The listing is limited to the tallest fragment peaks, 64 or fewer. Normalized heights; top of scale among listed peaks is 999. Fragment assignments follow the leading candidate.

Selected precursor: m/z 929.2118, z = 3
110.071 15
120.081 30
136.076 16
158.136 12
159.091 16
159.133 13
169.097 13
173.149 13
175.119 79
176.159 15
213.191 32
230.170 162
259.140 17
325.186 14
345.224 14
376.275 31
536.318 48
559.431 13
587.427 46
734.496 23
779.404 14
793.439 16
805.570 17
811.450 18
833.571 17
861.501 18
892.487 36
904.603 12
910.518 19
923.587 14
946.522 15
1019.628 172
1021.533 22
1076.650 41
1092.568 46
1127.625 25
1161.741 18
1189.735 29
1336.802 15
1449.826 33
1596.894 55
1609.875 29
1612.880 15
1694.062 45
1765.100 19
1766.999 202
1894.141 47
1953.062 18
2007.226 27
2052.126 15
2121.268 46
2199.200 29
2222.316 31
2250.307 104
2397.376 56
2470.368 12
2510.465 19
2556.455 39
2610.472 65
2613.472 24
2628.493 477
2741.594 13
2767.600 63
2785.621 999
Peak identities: {"175.119": "y(1) +R", "536.318": "y(4) +FLT", "779.404": "y(6) +NE", "892.487": "y(7) +L", "1021.533": "y(8) +E", "1092.568": "y(9) +A", "1449.826": "y(10) +K(+229.16)", "1596.894": "y(11) +F", "1766.999": "y(13) +GI", "1953.062": "y(15) +AD", "2052.126": "y(16) +V", "2199.200": "y(17) +F", "587.427": "b(1) +(+229.16)-K(+229.16)", "734.496": "b(2) +F", "833.571": "b(3) +V", "904.603": "b(4) +A", "1019.628": "b(5) +D", "1076.650": "b(6) +G", "1189.735": "b(7) +I", "1336.802": "b(8) +F", "1694.062": "b(9) +K(+229.16)", "1765.100": "b(10) +A", "1894.141": "b(11) +E", "2007.226": "b(12) +L", "2121.268": "b(13) +N", "2250.307": "b(14) +E", "2397.376": "b(15) +F", "2510.465": "b(16) +L", "259.140": "y(2)-NH3", "559.431": "a(1)", "805.570": "a(3)", "1161.741": "a(7)", "2222.316": "a(14)", "2785.621": "prec", "120.081": "imm. F", "230.170": "tag ion"}
Match: (+229.16)-K(+229.16)FVADGIFK(+229.16)AELNEFLTR
Confidence in the match: confident, 99%
Alternatives: none found
Formula: C122[13C]12H212N27[15N]3O33; Theoretical neutral mass: 2784.6147 Da; Precursor mass error: -0.4 ppm; Explained intensity: 71%; Backbone bonds with an ion: 17 of 17; Organism: Homo sapiens; Measured neutral mass: 2784.614 Da

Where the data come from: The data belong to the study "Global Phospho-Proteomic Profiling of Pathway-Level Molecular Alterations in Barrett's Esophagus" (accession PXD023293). organism=Homo sapiens. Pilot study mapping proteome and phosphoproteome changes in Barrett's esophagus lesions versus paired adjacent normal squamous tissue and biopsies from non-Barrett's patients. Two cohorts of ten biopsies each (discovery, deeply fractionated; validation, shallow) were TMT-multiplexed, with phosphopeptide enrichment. Sample details: material: esophageal biopsy; multiplexed: Barrett's esophagus, paired adjacent normal and non-Barrett's control biopsies. Digestion was done with trypsin. Instrument used: Q Exactive HF-X. These are deconvoluted peaks, so an ion of higher charge, the precursor included, can appear at its 1+ m/z.